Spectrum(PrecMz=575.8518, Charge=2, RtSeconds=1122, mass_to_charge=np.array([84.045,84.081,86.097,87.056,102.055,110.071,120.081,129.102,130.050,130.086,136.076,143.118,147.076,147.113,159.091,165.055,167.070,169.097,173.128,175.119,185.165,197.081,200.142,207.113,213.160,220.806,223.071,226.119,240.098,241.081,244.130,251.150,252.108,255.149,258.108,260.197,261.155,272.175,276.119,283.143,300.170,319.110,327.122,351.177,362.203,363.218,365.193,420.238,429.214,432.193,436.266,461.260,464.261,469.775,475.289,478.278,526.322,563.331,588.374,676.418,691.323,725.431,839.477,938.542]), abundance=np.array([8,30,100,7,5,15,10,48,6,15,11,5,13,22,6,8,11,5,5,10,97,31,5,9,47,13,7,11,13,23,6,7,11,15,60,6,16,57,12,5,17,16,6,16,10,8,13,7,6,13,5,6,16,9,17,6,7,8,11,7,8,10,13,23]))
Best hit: VIVNHLLTNK
Confidence: 99%
Modifications: none
Elemental formula: C52H91N15O14
Calculated monoisotopic mass: 1149.6870 Da
Precursor error: +1.8 ppm
Explained intensity: 58%
Measured neutral mass: 1149.689 Da
Residues the ladder does not order: none
Peak labels: y1 (147.113) | y2 (261.155) | y3 (362.203) | y4 (475.289) | y5 (588.374) | y6 (725.431) | y6++ (363.218) | y7 (839.477) | y7++ (420.238) | y8 (938.542) | y8++ (469.775) | y9++ (526.322) | b2 (213.160) | b5 (563.331) | b6 (676.418) | y1-H2O (129.102) | y1-NH3 (130.086) | y2-NH3 (244.130) | y8-NH3++ (461.260) | a2 (185.165) | int. HL (251.150) | int. NH (252.108) | int. VNH (351.177) | int. NHL (365.193) | int. IVNH (464.261) | int. NHLL (478.278) | imm K-NH3 (84.081) | imm L/I (86.097) | imm N (87.056) | imm H (110.071)

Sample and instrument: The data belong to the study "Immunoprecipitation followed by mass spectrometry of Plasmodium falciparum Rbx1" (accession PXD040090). Sample organism: Plasmodium falciparum 3D7. The sample: genotype: episomal PfRbx1-myc expression; treatment: Myc-Trap immunoprecipitation; extract: anti-Myc immunoprecipitate eluate. The proteins underwent trypsin digestion. The fragmentation method was HCD, and the measurements were made on Q Exactive HF.